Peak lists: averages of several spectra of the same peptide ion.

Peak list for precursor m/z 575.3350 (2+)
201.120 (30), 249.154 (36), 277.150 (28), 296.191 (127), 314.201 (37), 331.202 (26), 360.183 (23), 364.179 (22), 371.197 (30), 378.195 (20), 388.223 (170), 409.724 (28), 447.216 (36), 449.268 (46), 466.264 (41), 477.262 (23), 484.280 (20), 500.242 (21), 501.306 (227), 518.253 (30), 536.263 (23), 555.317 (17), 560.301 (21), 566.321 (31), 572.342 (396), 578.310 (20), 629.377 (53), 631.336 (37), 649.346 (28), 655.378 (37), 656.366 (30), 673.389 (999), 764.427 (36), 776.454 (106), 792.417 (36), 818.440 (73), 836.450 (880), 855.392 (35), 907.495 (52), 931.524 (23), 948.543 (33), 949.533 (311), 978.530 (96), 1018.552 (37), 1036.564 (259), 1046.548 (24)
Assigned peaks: 331.202: y3, 388.223: y4, 501.306: y5, 572.342: y6, 673.389: y7, 836.450: y8, 949.533: y9, 1036.564: y10, 201.120: b2, 314.201: b3, 477.262: b4, 578.310: b5, 649.346: b6, 371.197: y4-NH3, 484.280: y5-NH3, 555.317: y6-NH3, 655.378: y7-H2O, 656.366: y7-NH3, 818.440: y8-H2O, 409.724: y8-H2O(2+), 931.524: y9-H2O, 466.264: y9-H2O(2+), 1018.552: y10-H2O, 296.191: b3-H2O, 560.301: b5-H2O, 631.336: b6-H2O, 449.268: a4, 566.321: precursor-H2O(2+), 249.154: internal LY-CO, 277.150: internal LY, 360.183: internal LYT-H2O, 364.179: internal SLY, 378.195: internal LYT
ID: LSLYTALGGVR
Confidence in the match: confident
Mods: none
Elemental formula: C52H88N14O15
Monoisotopic mass: 1148.6554 Da
Backbone bonds with an ion: 8 of 10
Order taken from the database: G9-R11

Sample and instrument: Origin (species): Zea mays. Fragmentation: CID.